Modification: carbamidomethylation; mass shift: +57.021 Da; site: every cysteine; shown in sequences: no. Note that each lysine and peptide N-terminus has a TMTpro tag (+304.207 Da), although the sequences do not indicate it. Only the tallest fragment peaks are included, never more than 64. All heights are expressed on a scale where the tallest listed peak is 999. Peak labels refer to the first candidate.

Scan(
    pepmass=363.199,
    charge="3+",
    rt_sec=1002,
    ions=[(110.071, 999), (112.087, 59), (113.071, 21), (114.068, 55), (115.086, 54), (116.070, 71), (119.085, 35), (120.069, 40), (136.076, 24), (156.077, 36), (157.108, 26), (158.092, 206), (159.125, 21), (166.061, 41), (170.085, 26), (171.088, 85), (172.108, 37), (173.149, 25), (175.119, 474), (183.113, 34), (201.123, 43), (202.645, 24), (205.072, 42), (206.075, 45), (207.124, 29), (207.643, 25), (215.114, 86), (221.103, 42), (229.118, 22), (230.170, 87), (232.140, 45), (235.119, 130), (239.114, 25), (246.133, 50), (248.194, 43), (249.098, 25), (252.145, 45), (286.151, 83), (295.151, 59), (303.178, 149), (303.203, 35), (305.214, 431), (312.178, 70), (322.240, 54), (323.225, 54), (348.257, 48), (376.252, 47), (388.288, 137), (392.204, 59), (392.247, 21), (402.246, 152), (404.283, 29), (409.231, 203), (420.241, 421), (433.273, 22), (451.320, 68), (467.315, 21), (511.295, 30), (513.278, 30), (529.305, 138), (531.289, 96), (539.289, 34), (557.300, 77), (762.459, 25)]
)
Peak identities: 110.071: imm(H), 175.119: y1, 305.214: whole tag, 420.241: b1, 158.092: y1-NH3, 402.246: y4, 303.178: y3, 529.305: a2, 531.289: y5, 215.114: y2-NH3, 286.151: y3-NH3, 557.300: b2, 112.087: imm(R-NH3), 232.140: y2, 201.123: int(EV-CO), 539.289: b2-H2O, 513.278: y5-H2O, 157.108: y1-H2O, 229.118: int(EV), 392.247: a1
Shortlist:
  DHEVAGR	confident
Chemical formula: C39[13C]7H75N13[15N]2O15
Monoisotopic mass: 1086.5743 Da
Matched intensity: 62%
Cleavages seen: 6 of 6
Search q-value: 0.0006
Protein: Protein PALS1 (Pals1, Q9JLB2)
Taxon: Mus musculus
Neutral mass: 1086.575 Da
Order not shown by the fragments: none

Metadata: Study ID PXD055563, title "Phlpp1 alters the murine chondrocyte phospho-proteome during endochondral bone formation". The sample derives from Mus musculus. Sample details: material: chondrocytes; extract: total protein (unenriched); fraction: 08. The protein sample was treated with trypsin for digestion. The measurements were made on Orbitrap Fusion Lumos.